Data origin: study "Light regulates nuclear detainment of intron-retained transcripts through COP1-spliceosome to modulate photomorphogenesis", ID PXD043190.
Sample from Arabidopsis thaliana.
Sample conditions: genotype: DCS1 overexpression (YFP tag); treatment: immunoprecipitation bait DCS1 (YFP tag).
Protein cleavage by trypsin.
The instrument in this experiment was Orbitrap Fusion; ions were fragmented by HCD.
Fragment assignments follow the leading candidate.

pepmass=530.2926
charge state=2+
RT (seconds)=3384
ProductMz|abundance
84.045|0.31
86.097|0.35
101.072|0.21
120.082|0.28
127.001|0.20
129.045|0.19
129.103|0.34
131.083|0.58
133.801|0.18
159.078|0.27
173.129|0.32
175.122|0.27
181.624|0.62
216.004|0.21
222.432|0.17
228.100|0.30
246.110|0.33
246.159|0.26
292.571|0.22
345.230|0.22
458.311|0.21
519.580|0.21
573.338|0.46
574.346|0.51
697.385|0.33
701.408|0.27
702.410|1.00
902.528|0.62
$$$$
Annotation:
- 131.083: a2
- 573.338: y5
- 86.097: Imm-L/I
- 246.110: b3
- 84.045: Imm-Q-NH3
- 228.100: b3-H2O
- 701.408: y6
- 159.078: b2
- 175.122: y1
- 246.159: y2
- 345.230: y3
- 458.311: y4
- 101.072: Imm-Q
Assignment: SASLQDIVAR 99%
PTMs: none; Chemical formula: C44H78N14O16; Calculated mass: 1058.5720 Da; Precursor mass error: -1.3 ppm; Intensity explained: 43%; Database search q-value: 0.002; Measured neutral mass: 1058.571 Da; Residues the ladder does not order: S1-A2